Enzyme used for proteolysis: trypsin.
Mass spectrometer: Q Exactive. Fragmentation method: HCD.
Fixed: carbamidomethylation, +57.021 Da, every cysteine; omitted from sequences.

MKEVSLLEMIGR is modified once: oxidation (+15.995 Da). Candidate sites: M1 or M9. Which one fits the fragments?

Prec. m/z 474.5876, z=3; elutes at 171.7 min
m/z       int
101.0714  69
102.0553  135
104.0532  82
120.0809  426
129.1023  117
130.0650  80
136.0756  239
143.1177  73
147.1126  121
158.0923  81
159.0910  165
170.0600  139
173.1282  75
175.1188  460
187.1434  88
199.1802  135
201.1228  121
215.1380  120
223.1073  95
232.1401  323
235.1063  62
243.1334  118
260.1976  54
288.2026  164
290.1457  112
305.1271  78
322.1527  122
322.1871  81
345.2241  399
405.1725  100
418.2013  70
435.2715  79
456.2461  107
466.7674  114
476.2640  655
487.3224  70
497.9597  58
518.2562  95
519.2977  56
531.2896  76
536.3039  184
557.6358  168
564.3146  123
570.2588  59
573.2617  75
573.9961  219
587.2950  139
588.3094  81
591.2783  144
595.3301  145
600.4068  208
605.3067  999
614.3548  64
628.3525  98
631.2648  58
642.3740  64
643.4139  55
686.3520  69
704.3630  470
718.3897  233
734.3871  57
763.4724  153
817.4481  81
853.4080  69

Fits M1, not M9: y4 at 476.2640, y5 at 605.3067 and b6 at 704.3630. Modification site M1, peptide M[Oxidation]KEVSLLEMIGR.

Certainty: very strong
Assigned peaks:
m/z 605.3067: y5
m/z 476.2640: y4
m/z 704.3630: b6
m/z 175.1188: y1
m/z 345.2241: y3
m/z 232.1401: y2
m/z 718.3897: y6
m/z 591.2783: b5
m/z 587.2950: y5-H2O
m/z 102.0553: imm E
m/z 201.1228: int(SL)
m/z 215.1380: int(LE-CO)
m/z 243.1334: int(LE)
m/z 104.0532: imm M
m/z 158.0923: y1-NH3
m/z 817.4481: b7
m/z 173.1282: int(SL-CO)
m/z 686.3520: b6-H2O